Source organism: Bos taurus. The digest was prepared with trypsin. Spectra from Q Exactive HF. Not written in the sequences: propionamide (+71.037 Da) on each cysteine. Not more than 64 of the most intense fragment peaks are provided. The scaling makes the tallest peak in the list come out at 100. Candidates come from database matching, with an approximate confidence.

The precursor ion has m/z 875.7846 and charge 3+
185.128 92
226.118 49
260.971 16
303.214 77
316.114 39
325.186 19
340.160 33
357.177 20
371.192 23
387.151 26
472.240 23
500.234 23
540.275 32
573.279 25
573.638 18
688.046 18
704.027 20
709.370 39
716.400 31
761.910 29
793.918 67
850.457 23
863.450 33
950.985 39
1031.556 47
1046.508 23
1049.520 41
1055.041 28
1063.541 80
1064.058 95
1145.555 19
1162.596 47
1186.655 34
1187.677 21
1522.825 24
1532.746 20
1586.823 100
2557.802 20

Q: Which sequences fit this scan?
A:
1. ALADEPQNSLPDIVIWM(ox)LQGDKR (99%)

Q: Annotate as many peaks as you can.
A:
185.128	b2
226.118	internal-PQ
303.214	y2
316.114	internal-ADE
340.160	internal-PQN
371.192	b4
472.240	a5
500.234	b5
540.275	internal-PQNSL
716.400	y6
793.918	y13^2
850.457	y14^2
863.450	y7
950.985	y16^2
1031.556	y18-CH4SO^2
1049.520	y8
1055.041	y18-NH3^2
1063.541	y18^2
1145.555	y9-NH3
1162.596	y9
1522.825	y13-CH4SO
1586.823	y13

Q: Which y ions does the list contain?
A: y2, y6, y7, y8, y9, y13, y14, y16 and y18.

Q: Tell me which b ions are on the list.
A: b2, b4 and b5.